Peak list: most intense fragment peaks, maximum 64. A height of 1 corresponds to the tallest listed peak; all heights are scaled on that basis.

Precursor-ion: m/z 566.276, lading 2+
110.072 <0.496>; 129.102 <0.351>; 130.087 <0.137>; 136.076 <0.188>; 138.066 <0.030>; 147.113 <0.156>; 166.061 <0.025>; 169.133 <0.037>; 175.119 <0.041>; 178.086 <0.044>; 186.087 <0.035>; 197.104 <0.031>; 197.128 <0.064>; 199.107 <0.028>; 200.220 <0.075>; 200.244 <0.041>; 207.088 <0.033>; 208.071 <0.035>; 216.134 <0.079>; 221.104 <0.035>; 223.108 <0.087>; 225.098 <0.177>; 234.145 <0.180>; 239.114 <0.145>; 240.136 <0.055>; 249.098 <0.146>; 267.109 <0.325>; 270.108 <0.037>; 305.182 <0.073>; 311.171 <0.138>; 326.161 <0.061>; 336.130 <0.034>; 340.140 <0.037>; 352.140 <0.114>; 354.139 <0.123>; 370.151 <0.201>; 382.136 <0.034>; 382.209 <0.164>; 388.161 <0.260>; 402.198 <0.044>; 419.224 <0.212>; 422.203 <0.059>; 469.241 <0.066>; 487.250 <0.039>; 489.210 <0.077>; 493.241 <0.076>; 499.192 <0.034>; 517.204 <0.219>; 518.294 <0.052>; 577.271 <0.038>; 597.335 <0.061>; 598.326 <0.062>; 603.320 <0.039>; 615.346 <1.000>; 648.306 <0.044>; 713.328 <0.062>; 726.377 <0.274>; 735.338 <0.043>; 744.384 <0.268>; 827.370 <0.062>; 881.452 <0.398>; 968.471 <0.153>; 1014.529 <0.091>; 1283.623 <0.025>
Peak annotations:
- 110.072: imm. H
- 129.102: y1-H2O
- 130.087: y1-NH3
- 136.076: imm. Y
- 147.113: y1
- 169.133: int PV-CO
- 186.087: int NA
- 197.104: int SH-CO
- 197.128: int PV
- 207.088: int SH-H2O
- 216.134: y2-H2O
- 223.108: a2
- 225.098: int SH
- 234.145: y2
- 239.114: int HE-CO
- 249.098: int HE-H2O
- 267.109: int HE
- 305.182: y3
- 311.171: int PVN
- 336.130: int SHE-H2O
- 354.139: int SHE
- 370.151: b3-H2O
- 382.209: int PVNA
- 388.161: b3
- 402.198: y4-NH3
- 419.224: y4
- 469.241: int PVNAS
- 489.210: a4
- 499.192: b4-H2O
- 517.204: b4
- 518.294: y5
- 597.335: y6-H2O
- 598.326: y6-NH3
- 615.346: y6
- 713.328: b6
- 726.377: y7-H2O
- 744.384: y7
- 827.370: b7
- 881.452: y8
- 968.471: y9
Proposed peptide: YSHEPVNASK - 99%
Calculated monoisotopic mass: 1130.5356 Da; Cleavages seen: 9 of 9; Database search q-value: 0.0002; Species: Apis mellifera; Order not fixed by the main ion series: none

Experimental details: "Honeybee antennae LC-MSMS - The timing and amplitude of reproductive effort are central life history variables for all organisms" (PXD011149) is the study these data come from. Sample: Apis mellifera. Protein cleavage by trypsin. Spectra from Q Exactive.